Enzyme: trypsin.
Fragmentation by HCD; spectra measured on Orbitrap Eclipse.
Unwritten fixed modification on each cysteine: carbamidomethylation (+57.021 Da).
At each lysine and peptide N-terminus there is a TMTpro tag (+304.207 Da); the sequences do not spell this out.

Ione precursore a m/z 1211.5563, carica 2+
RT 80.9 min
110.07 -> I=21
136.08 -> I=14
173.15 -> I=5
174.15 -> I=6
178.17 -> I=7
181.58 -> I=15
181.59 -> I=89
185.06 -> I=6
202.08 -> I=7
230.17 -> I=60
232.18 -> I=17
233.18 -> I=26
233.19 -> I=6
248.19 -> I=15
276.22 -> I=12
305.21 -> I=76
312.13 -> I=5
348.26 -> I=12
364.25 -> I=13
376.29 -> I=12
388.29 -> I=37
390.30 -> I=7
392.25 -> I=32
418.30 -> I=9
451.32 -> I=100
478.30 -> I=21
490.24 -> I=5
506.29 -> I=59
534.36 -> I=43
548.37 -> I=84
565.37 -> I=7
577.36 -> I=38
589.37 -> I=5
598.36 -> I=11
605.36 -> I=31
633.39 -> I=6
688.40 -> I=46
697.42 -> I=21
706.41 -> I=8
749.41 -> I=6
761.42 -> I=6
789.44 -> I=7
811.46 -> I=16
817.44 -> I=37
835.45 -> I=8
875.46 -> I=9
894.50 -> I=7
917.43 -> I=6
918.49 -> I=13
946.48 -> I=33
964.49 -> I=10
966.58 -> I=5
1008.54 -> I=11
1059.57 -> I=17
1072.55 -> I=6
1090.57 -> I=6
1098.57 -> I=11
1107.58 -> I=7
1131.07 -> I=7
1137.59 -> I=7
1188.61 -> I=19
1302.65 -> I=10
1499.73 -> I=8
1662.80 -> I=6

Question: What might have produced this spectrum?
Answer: SNVT(+79.97)EELENM(+15.99)NYM(+15.99)K (99%)

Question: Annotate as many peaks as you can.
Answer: {"136.08": "imm Y", "305.21": "cleaved tag", "364.25": "a1", "392.25": "b1", "451.32": "y1", "478.30": "a2", "506.29": "b2", "534.36": "y2-CH4SO", "577.36": "a3", "598.36": "y2", "605.36": "b3", "688.40": "b4-H3PO4", "697.42": "y3-CH4SO", "761.42": "y3", "811.46": "y4-CH4SO", "817.44": "b5-H3PO4", "875.46": "y4", "946.48": "b6-H3PO4", "1059.57": "b7-H3PO4", "1072.55": "y6-CH4SO", "1188.61": "b8-H3PO4", "1302.65": "b9-H3PO4"}

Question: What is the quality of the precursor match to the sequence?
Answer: The deviation from the calculated m/z of 1211.5618 is -4.5 ppm.

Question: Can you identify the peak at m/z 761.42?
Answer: That peak, m/z 761.42, is y3: the last 3 residues (YMK), charge 1+.